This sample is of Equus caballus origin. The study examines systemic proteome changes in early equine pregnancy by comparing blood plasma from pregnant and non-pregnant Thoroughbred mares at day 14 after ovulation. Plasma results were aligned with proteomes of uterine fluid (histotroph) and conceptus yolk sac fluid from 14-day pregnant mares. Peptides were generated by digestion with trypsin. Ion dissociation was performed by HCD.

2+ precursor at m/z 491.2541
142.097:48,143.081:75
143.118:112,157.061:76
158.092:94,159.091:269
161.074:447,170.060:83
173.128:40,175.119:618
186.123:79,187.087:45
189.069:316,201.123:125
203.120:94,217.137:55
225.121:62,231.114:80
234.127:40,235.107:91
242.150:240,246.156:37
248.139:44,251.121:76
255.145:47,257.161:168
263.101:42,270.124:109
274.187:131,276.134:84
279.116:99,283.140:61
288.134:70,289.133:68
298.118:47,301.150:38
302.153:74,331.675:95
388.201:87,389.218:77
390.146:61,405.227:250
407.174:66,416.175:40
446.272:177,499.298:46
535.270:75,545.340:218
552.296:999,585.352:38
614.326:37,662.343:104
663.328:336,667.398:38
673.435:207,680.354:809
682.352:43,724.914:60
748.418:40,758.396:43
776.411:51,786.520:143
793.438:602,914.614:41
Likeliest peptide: GMLQFMVR (confidence 99%)
PTMs: none | Formula: C43H72N12O10S2 | Error: +0.1 ppm | Matched intensity: 65% | Measured neutral mass: 980.494 Da | Order not fixed by the main ion series: G1-M2
Matched peaks: 175.119 = y1, 274.187 = y2, 405.227 = y3, 552.296 = y4, 680.354 = y5, 793.438 = y6, 189.069 = b2, 302.153 = b3, 158.092 = y1-NH3, 257.161 = y2-NH3, 388.201 = y3-NH3, 535.270 = y4-NH3, 663.328 = y5-NH3, 776.411 = y6-NH3, 161.074 = a2, 203.120 = int MV-CO, 231.114 = int MV, 242.150 = int LQ, 248.139 = int QF-CO, 251.121 = int FM-CO, 276.134 = int QF, 279.116 = int FM, 389.218 = int LQF, 407.174 = int QFM